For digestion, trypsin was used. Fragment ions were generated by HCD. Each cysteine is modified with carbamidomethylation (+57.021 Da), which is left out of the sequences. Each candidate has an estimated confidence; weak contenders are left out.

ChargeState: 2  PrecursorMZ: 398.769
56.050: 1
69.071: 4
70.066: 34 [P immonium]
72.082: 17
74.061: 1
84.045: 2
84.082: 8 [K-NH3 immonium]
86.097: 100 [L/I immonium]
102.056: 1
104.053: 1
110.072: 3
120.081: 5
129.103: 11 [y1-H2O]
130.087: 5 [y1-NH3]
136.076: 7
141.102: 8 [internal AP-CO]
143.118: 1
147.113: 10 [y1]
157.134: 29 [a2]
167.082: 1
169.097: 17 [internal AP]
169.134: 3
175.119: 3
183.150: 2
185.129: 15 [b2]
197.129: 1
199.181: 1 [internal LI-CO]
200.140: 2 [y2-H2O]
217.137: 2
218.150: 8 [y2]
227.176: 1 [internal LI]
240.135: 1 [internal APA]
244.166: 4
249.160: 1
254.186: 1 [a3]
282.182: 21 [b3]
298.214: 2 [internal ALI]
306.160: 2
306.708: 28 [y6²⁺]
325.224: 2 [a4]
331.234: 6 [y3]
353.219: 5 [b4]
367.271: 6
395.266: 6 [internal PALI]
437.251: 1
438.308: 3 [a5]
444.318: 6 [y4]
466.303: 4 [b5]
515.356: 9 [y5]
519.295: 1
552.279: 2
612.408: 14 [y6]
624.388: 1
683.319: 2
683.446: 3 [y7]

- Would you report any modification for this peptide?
  No, there is none to report.

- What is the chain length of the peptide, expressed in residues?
  It has 8 residues.

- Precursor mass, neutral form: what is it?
  Neutral mass = 2 × (m/z − 1.00728) = 795.523 Da.

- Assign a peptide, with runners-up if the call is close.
  IAPALIAK (prob. 99%)

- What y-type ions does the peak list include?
  y1, y2, y3, y4, y5, y6 and y7.